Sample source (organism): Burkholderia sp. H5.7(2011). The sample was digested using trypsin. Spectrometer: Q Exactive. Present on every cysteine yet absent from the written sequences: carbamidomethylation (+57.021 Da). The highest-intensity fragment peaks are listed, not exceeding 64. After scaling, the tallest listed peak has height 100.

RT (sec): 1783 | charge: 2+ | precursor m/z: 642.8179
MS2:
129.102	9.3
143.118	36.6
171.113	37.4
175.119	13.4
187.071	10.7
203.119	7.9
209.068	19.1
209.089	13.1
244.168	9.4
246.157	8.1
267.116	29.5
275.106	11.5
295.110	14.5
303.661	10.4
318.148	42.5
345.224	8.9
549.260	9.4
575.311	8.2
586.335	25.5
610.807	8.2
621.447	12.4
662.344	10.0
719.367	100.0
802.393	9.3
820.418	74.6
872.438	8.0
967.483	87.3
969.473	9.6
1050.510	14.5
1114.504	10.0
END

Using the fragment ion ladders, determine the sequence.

The precursor sits at m/z 642.8179 with charge 2+, so the neutral mass is 1283.621 Da.

The y-ion series, read from the C-terminus, with a start of 19.018 (water plus a proton):
y1 175.119: +156.101 = R
y2 246.157: +71.038 = A
y3 345.224: +99.067 = V
y5 575.311: +230.087 = maybe E + T; order not shown
y6 662.344: +87.033 = S
y7 719.367: +57.023 = G
y8 820.418: +101.051 = T
y9 967.483: +147.065 = F
From the last y ion to the whole peptide (MH+): 317.15 = an unread stretch

Series: b; read from: N-terminus; start: a proton (1.007):
b2 171.113: +170.106 = maybe A + V, or G + L/I; order not shown
b3 318.148: +147.035 = M(+15.99)

Putting the steps together: <170.106>M[Oxidation]FTGS<230.087>VAR. This is not a full sequence.

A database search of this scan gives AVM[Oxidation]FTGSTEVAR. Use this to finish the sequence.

The gap of 170.106 is AV, calculated 170.106.
The gap of 230.087 is TE, calculated 230.090.
The whole peptide comes to 1283.618 Da, against 1283.621 measured.

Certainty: confident
Explained peaks:
y7 719.367
y9 967.483
y8 820.418
b3 318.148
b2 171.113
a2 143.118
int(M[Oxidation]F-CO) 267.116
int(M[Oxidation]F) 295.110
y1 175.119
y6 662.344
y3 345.224
y5 575.311
y2 246.157